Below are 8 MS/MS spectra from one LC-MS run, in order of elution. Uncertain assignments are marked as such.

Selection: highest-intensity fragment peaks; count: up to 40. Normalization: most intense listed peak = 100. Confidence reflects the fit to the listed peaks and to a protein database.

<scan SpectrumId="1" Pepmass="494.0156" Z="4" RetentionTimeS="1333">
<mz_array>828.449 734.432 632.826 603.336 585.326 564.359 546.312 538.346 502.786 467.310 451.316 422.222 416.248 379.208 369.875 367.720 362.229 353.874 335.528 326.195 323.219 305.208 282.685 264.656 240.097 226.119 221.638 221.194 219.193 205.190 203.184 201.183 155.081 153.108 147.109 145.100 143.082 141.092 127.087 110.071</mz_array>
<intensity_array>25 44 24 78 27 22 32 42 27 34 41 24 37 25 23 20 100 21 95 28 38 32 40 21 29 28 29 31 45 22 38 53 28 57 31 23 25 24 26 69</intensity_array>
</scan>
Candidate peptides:
* (itraq8)-GPSGPQGP(ox)SGPP(ox)GP(ox)K(itraq8) (prob. 0.50)
* (itraq8)-GPSGPQGPSGP(ox)P(ox)GP(ox)K(itraq8) (prob. 0.15)
* (itraq8)-GPSGP(ox)QGPSGPP(ox)GP(ox)K(itraq8) (prob. 0.05)
Neutral mass: 1972.033 Da
Fragment annotation (top candidate): y2++ 282.685, b1 362.229, y4++ 367.720, y5++ 416.248, y1 451.316, b3 546.312, y2 564.359, b4-H2O 585.326, b4 603.336, y4 734.432, b6 828.449

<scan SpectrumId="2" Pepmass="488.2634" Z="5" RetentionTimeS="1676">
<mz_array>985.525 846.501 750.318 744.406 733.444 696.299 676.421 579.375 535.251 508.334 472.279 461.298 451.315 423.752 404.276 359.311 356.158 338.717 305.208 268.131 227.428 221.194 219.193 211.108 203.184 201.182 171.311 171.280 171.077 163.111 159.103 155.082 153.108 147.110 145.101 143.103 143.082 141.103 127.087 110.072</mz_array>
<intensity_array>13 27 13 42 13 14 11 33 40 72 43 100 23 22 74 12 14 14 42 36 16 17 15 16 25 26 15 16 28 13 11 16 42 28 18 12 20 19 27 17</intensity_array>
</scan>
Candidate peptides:
* (itraq8)-VGP(ox)P(ox)GPSGNAGPP(ox)GPP(ox)GPAGK(itraq8) (prob. 0.65)
Neutral mass: 2436.281 Da
Fragment annotation: internal GP-CO 127.087, internal GP(ox)-CO 143.082, internal GP 155.082, internal GP(ox) 171.077, internal PP(ox) 211.108, tag ion 305.208, y4++ 338.717, b1 404.276, y6++ 423.752, y1 451.315, b2 461.298, y7++ 472.279, y2 508.334, internal PP(ox)GPP(ox)G 535.251, y3 579.375, y4 676.421, y5 733.444, b5 744.406, y6 846.501, b8 985.525

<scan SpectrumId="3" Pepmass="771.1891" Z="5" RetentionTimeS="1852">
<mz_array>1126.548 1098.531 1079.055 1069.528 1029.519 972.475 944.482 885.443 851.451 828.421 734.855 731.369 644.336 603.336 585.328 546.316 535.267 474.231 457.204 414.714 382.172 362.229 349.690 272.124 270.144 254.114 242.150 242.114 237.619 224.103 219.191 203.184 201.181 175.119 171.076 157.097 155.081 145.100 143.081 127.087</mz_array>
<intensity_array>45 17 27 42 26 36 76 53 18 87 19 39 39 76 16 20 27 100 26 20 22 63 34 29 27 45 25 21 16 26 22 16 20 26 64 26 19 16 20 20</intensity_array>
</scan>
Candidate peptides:
* (itraq8)-GPSGP(ox)P(ox)GPDGNK(itraq8)GEP(ox)GVVGAP(ox)GTAGPSGPSGLP(ox)GER (prob. 0.35)
* (itraq8)-GPSGPP(ox)GP(ox)DGNK(itraq8)GEP(ox)GVVGAP(ox)GTAGPSGPSGLP(ox)GER (prob. 0.35)
Neutral mass: 3850.909 Da
Fragment annotation (top candidate): internal GP-CO 127.087, internal GP(ox)-CO 143.081, internal GP 155.081, internal GV 157.097, internal GP(ox) 171.076, y1 175.119, internal PSG-H2O 224.103, y4++ 237.619, internal PSG 242.114, internal P(ox)GT-H2O 254.114, internal P(ox)GV 270.144, internal P(ox)GT 272.124, y8++ 414.714, y4-NH3 457.204, y4 474.231, y11++ 535.267, b3 546.316, b4-H2O 585.328, b4 603.336, y6 644.336, y7 731.369, y16++ 734.855, y8 828.421, b12++ 851.451, y9 885.443, b14++ 944.482, y10 972.475, b16++ 1029.519, y11 1069.528, b17++ 1079.055, b9 1098.531, y12 1126.548

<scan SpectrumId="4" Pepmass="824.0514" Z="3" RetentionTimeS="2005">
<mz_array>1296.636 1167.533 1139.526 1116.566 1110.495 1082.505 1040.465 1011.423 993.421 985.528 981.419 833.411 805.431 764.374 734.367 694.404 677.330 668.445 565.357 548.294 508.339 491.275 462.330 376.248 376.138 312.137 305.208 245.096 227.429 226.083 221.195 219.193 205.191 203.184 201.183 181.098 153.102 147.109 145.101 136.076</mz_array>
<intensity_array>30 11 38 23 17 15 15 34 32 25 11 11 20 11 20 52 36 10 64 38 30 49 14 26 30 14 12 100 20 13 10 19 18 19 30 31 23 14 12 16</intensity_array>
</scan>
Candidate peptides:
* (itraq8)-ADGESC(cam)SVPM(ox)MYQE(cam)GK(itraq8) (prob. 0.45)
* (itraq8)-ADGESC(cam)SVP(ox)MMYQE(cam)GK(itraq8) (prob. 0.20)
Neutral mass: 2469.132 Da
Fragment annotation (top candidate): Y immonium 136.076, internal PM(ox) 245.096, internal PM(ox)M 376.138, b1 376.248, b2 491.275, y2 508.339, b3 548.294, b4 677.330, y3 694.404, b5 764.374, y4-NH3 805.431, y5 985.528, b7-H2O 993.421, b7 1011.423, a8 1082.505, b8 1110.495, y6 1116.566

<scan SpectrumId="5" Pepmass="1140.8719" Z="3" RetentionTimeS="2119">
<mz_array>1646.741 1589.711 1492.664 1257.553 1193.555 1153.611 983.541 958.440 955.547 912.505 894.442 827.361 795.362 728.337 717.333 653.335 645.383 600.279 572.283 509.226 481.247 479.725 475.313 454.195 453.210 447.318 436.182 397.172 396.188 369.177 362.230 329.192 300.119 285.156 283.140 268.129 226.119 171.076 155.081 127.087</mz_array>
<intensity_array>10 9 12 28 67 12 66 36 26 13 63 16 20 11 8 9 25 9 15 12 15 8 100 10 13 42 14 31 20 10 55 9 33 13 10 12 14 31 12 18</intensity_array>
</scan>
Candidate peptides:
* (itraq8)-GLP(ox)GPP(ox)GAP(ox)GPQGFQGPP(ox)GEP(ox)GEP(ox)GASGPM(ox)GPR (prob. 0.25)
* (itraq8)-GLP(ox)GPP(ox)GAP(ox)GPQGFQGPP(ox)GEP(ox)GEP(ox)GASGP(ox)MGPR (prob. 0.10)
Neutral mass: 3419.594 Da
Fragment annotation (top candidate): internal GP-CO 127.087, internal GP 155.081, internal P(ox)G 171.076, internal PQ 226.119, internal P(ox)GP 268.129, internal GPQ 283.140, internal P(ox)GE 300.119, y3 329.192, b1 362.230, internal P(ox)GPQ 396.188, internal PP(ox)GE 397.172, a2 447.318, internal P(ox)GPQG 453.210, b2 475.313, y10++ 479.725, internal P(ox)GPQGF 600.279, b4 645.383, y7-CH4SO 653.335, y7 717.333, y17-CH4SO++ 795.362, y17++ 827.361, y10-CH4SO 894.442, b7 912.505, a8 955.547, y10 958.440, b8 983.541, b10 1153.611, y13-CH4SO 1193.555, y13 1257.553, y16-CH4SO 1492.664, y17-CH4SO 1589.711, y18-CH4SO 1646.741

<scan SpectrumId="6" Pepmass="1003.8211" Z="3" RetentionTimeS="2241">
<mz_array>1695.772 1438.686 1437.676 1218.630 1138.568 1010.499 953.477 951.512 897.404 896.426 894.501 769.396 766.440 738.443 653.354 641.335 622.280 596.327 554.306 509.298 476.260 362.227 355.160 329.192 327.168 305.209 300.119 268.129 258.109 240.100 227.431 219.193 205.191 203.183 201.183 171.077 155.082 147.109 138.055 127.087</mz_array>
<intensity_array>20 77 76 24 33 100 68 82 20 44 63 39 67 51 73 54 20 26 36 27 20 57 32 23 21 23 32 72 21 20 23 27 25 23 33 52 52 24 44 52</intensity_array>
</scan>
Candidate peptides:
* (itraq8)-GFSGLQGPP(ox)GPP(ox)GSP(ox)GEQGPSGASGPAGPR (prob. 0.65)
Neutral mass: 3008.441 Da
Fragment annotation: internal GP-CO 127.087, internal GP 155.082, internal P(ox)G 171.077, internal EQ-H2O 240.100, internal EQ 258.109, internal GPP(ox) 268.129, internal P(ox)GE 300.119, y3 329.192, internal PP(ox)GS 355.160, b2 509.298, y6 554.306, b3 596.327, y7 641.335, b4 653.354, a5 738.443, b5 766.440, y9 769.396, b6 894.501, y20++ 896.426, b7 951.512, y11 953.477, y12 1010.499, y13 1138.568, b10 1218.630, y16 1437.676, y16 isotope 1438.686

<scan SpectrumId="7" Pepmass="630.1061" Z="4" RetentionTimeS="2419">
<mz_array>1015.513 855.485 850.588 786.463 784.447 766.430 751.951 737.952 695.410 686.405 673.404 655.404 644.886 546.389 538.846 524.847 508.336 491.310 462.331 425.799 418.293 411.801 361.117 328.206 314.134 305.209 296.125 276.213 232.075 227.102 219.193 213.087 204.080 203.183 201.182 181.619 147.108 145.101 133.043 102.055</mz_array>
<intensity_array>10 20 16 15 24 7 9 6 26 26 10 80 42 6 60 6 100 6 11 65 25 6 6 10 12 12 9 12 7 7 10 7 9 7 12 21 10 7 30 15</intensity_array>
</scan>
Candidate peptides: unassigned
Neutral mass: 2516.395 Da

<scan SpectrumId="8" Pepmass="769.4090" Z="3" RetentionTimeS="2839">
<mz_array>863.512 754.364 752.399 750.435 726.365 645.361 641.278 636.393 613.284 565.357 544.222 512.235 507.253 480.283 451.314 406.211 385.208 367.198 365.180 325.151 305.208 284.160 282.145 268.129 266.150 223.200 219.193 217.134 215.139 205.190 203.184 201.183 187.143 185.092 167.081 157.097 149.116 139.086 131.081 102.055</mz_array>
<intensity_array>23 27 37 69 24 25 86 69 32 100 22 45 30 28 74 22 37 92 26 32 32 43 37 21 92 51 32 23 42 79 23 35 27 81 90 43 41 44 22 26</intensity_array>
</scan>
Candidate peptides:
* SAPSVTLFPPSTEELNANK(itraq8) (prob. 0.90)
Formula: C95[13C]7H164N25[15N]O34 | Neutral mass: 2305.205 Da
Fragment annotation: E immonium 102.055, a2 131.081, internal PSV-H2O 266.150, internal PSV 284.160, tag ion 305.208, b4-H2O 325.151, internal PSVT 385.208, y1 451.314, internal PPSTE 512.235, internal PSTEE 544.222, y2 565.357, y3 636.393, y4 750.435, y11++ 752.399, y5 863.512

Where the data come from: The sample is from Capra hircus. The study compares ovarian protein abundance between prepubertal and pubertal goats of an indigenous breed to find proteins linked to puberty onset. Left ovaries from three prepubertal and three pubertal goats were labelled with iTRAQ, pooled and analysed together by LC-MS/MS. Conditions of this sample: strain: Anhui white goat; material: ovary; itraq mix: prepubertal and pubertal ovaries. Cleavage enzyme: trypsin. Tandem mass spectra were obtained on Q Exactive HF.